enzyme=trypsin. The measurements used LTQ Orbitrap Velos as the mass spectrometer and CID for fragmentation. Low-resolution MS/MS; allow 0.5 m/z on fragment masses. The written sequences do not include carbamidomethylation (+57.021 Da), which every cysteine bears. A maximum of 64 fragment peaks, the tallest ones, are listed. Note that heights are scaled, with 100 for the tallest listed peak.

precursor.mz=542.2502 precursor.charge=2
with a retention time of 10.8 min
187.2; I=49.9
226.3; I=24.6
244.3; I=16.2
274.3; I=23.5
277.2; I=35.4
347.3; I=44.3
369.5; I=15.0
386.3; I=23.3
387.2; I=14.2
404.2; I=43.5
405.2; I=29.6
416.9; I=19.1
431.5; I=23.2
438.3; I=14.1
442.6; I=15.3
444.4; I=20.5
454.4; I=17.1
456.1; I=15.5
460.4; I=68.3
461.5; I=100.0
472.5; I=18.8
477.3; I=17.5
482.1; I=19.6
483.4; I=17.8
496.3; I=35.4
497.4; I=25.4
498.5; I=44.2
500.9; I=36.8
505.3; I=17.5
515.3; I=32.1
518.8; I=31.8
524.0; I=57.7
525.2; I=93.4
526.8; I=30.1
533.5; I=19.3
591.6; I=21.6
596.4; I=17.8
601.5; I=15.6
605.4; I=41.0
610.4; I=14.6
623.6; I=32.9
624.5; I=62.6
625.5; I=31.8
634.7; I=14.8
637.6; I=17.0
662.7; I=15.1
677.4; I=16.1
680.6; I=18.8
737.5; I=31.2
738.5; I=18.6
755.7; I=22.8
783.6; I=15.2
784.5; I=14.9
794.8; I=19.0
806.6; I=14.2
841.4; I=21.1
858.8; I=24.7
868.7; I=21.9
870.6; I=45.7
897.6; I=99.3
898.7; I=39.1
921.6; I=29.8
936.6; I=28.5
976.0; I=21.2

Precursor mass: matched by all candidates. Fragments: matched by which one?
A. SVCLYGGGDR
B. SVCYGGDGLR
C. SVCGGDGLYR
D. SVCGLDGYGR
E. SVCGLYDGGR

A = SVCLYGGGDR. Per candidate, the matched b and y ions number 13 for A, 8 for B, 10 for C, 8 for D and 8 for E.

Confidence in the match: 0.99
Fragment ions: 187.2 is b2, 347.3 is y3 or b3, 369.5 is y7^2, 386.3 is y4-H2O, 404.2 is y4, 444.4 is y5-NH3, 460.4 is b4, 461.5 is y5, 533.5 is precursor-H2O^2, 605.4 is b5-H2O, 623.6 is b5, 624.5 is y6, 625.5 is y6+i, 680.6 is b6, 737.5 is y7, 738.5 is y7+i, 897.6 is y8, 898.7 is y8+i